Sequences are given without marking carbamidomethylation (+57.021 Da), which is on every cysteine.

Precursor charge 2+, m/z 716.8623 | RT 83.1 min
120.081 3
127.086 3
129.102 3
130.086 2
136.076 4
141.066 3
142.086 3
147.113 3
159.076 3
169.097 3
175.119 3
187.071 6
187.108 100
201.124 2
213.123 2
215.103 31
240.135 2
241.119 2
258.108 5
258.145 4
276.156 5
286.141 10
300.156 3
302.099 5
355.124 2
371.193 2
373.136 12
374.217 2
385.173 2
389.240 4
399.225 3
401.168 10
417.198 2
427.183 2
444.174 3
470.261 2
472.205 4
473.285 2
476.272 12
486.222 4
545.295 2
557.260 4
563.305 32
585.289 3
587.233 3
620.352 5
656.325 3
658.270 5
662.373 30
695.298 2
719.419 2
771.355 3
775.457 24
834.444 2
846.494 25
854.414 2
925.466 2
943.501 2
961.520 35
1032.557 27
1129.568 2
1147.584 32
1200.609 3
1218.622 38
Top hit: DVADADALVSSLEK
Estimated confidence: 99%
Formula: C60H101N15O25; Error: +0.5 ppm; Explained intensity: 87%; Cleavages seen: 12 of 13; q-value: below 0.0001; Protein match: monodehydroascorbate reductase (NADH) (KIW84_070820, A0A9D4ZSE2); Position in protein: 196-209; Precursor neutral mass: 1431.710 Da
Peak assignments:
| m/z | ion |
|---|---|
| 129.102 | y1-18 |
| 130.086 | y1-17 |
| 147.113 | y1 |
| 159.076 | internal-AD-28 |
| 187.071 | internal-AD |
| 187.108 | a2 |
| 201.124 | internal-SL |
| 215.103 | b2 |
| 258.108 | internal-ADA |
| 258.145 | a3 |
| 276.156 | y2 |
| 286.141 | b3 |
| 300.156 | internal-DAL |
| 302.099 | internal-DAD |
| 371.193 | internal-ADAL |
| 373.136 | internal-ADAD |
| 389.240 | y3 |
| 399.225 | internal-DALV |
| 401.168 | b4 |
| 417.198 | internal-SSLE |
| 472.205 | b5 |
| 476.272 | y4 |
| 545.295 | y5-18 |
| 563.305 | y5 |
| 587.233 | b6 |
| 658.270 | b7 |
| 662.373 | y6 |
| 771.355 | b8 |
| 775.457 | y7 |
| 846.494 | y8 |
| 961.520 | y9 |
| 1032.557 | y10 |
| 1129.568 | y11-18 |
| 1147.584 | y11 |
| 1200.609 | y12-18 |
| 1218.622 | y12 |

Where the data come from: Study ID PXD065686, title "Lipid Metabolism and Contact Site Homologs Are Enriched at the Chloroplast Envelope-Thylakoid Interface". Organism of origin: Lathyrus oleraceus. The study asks how lipids move from the chloroplast envelope to the thylakoid membrane, testing for direct membrane contacts. Pea chloroplast membranes were split into inner envelope and thylakoid fractions and then separated on continuous sucrose gradients. Serial gradient fractions were profiled by proteomics to find proteins enriched in an intermediate-density membrane population. The sample: material: chloroplast membrane fraction; extract: sucrose gradient membrane fraction, in-gel tryptic digest. Protein digestion was performed with trypsin. MS/MS acquired on Orbitrap Eclipse.